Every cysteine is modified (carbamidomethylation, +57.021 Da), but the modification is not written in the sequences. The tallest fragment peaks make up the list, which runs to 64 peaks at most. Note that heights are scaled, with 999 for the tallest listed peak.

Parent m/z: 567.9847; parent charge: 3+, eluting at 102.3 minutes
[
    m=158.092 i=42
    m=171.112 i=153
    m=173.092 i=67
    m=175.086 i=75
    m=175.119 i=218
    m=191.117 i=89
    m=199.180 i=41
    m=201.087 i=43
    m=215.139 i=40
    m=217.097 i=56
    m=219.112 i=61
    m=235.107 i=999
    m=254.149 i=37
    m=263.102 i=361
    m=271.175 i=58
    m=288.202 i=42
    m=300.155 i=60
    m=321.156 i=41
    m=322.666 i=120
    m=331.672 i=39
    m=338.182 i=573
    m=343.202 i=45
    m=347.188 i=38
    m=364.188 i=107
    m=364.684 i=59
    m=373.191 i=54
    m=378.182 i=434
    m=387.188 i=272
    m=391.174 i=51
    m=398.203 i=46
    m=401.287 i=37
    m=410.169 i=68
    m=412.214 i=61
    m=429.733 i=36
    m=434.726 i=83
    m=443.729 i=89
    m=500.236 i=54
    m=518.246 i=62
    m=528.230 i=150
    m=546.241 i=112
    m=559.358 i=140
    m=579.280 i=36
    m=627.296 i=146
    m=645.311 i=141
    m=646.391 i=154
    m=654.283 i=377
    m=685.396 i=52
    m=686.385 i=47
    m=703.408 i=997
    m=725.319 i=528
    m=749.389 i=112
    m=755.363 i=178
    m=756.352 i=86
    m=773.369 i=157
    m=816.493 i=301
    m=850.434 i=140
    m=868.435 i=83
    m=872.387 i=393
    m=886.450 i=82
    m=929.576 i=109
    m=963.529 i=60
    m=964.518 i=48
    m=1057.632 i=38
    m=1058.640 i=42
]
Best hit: EAAHHVQLLGSGTILR (prob. 99%)
Mods: none
Formula: C74H124N24O22
Calculated mass: 1700.9322 Da
Error: +0.0 ppm
Intensity explained: 49%
Backbone bonds with an ion: 11 of 15
Species: Pseudomonas aeruginosa
Observed mass: 1700.932 Da
Order taken from the database: E1-A2, A3-H5, G12-T13
Annotated peaks: y1 = 175.119, y2 = 288.202, y3 = 401.287, y5 = 559.358, y6 = 646.391, y7 = 703.408, y8 = 816.493, y9 = 929.576, y10 = 1057.632, b2 = 201.087, b5 = 546.241, b6 = 645.311, b7 = 773.369, b7²⁺ = 387.188, b8 = 886.450, b8²⁺ = 443.729, y1-NH3 = 158.092, y2-NH3 = 271.175, y7-H2O = 685.396, y7-NH3 = 686.385, y7-H2O²⁺ = 343.202, b4-H2O = 391.174, b5-H2O = 528.230, b6-H2O = 627.296, b7-H2O = 755.363, b7-H2O²⁺ = 378.182, b8-H2O = 868.435, b8-H2O²⁺ = 434.726, a2 = 173.092, a5 = 518.246, internal LG = 171.112, internal TI = 215.139, y10 isotope = 1058.640

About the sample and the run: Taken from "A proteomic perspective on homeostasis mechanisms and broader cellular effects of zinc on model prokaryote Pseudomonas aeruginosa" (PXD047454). Organism: Pseudomonas aeruginosa PAO1. Sample details: material: cells; medium: M9 minimal medium; time: 16 h (mid-log phase). Proteins were proteolysed with trypsin. Tandem mass spectra were obtained on Q Exactive.